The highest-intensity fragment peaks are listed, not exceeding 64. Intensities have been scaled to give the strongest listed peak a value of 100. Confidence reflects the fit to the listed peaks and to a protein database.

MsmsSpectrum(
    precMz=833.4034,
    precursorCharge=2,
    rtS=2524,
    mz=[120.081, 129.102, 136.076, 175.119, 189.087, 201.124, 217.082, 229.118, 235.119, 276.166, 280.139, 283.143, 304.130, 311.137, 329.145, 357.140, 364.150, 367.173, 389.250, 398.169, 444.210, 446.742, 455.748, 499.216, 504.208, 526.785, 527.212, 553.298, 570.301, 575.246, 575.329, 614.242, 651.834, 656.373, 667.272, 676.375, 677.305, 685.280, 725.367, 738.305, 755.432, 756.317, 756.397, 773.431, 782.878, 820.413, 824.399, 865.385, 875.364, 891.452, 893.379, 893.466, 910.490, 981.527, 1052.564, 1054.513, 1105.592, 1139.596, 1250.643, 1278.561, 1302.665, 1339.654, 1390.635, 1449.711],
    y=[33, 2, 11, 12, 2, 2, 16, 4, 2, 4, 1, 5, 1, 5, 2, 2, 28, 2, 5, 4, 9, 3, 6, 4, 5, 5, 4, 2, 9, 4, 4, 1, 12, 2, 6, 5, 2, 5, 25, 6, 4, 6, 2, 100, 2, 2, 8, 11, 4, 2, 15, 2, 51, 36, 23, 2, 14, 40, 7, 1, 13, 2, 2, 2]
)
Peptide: TDFYSAAHPTWLTR
Certainty: 99%
Modifications: none; Share of listed intensity explained: 88%; Backbone bonds with an ion: 13 of 13; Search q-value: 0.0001; Protein match: Sll1338 protein (sll1338, P74534); Location: 124-137; Protein's organism: Synechocystis sp.; Residues whose order the peaks leave open: none
Peak annotations:
120.081	immonium F
136.076	immonium Y
175.119	y1
189.087	a2
217.082	b2
235.119	HP internal
276.166	y2
280.139	AAH internal
283.143	FY-CO internal
311.137	FY internal
364.150	b3
367.173	SAAH internal
389.250	y3
398.169	FYS internal
446.742	y7-H2O^2
455.748	y7^2
499.216	a4
526.785	y9^2
527.212	b4
570.301	y10^2
575.329	y4
614.242	b5
651.834	y11^2
667.272	b6-H2O
676.375	y5
685.280	b6
725.367	y12^2
738.305	b7-H2O
756.317	b7
756.397	y6-NH3
773.431	y6
782.878	y13^2
824.399	precursor-H2O^2
865.385	a8
875.364	b8-H2O
893.379	b8
893.466	y7-NH3
910.490	y7
981.527	y8
1052.564	y9
1139.596	y10
1302.665	y11
1390.635	b12

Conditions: This one is from Synechocystis sp. PCC 6803 substr. GT-I. The sample: strain: PCC 6803 substrain GT-I; material: cells; medium: BG-11; setting: turbidostat photobioreactor, artificial day-night light regime, 7% CO2. Enzyme: trypsin. Instrument: Q Exactive HF (fragmentation by HCD).